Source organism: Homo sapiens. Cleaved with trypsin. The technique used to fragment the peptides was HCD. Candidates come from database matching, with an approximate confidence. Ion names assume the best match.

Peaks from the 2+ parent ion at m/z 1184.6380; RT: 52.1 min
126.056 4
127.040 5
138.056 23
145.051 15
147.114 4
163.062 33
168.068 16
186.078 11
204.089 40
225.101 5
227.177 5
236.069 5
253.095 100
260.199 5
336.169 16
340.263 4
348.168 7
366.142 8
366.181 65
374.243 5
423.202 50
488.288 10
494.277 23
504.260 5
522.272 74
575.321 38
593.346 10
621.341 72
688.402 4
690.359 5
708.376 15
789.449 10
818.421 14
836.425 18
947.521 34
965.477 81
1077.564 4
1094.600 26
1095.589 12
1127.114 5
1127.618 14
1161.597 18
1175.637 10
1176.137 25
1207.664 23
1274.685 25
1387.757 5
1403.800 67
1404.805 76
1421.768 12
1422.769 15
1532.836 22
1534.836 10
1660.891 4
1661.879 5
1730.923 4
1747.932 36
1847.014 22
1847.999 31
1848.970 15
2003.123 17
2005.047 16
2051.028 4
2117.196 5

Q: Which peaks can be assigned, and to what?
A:
147.114,y(1) +K
260.199,y(2) +I
374.243,y(3) +N
488.288,y(4) +N
575.321,y(5) +S
688.402,y(6) +I
789.449,y(7) +T
947.521,y(9) +GT
1094.600,y(10) +F
1207.664,y(11) +L
1403.800,y(13) +PV
1532.836,y(14) +E
1660.891,y(15) +Q
1747.932,y(16) +S
1847.014,y(17) +V
2003.123,y(19) +GV
1127.114,y(21)++ +HI
253.095,b(2) +DH
366.181,b(3) +I
423.202,b(4) +G
522.272,b(5) +V
621.341,b(6) +V
708.376,b(7) +S
836.425,b(8) +Q
965.477,b(9) +E
1161.597,b(11) +PV
1274.685,b(12) +L
1421.768,b(13) +F
1077.564,y(10)-NH3
1730.923,y(16)-NH3
348.168,b(3)-H2O
504.260,b(5)-H2O
690.359,b(7)-H2O
818.421,b(8)-H2O
225.101,a(2)
494.277,a(5)
593.346,a(6)
1175.637,parent-H2O++
1176.137,parent-NH3++
1404.805,y(13) isotope
1422.769,b(13) isotope

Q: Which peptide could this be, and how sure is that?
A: DHIGVVSQEPVLFGTTISNNIK (confident)

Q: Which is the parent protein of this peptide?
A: ATP-binding cassette sub-family B member 5 (ABCB5, Q2M3G0), residues 462 to 483.

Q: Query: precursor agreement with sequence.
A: We calculate m/z 1184.6290, so the error is +7.6 ppm.

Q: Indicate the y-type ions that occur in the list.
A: y1, y2, y3, y4, y5, y6, y7, y9, y10, y11, y13, y14, y15, y16, y17, y19 and y21.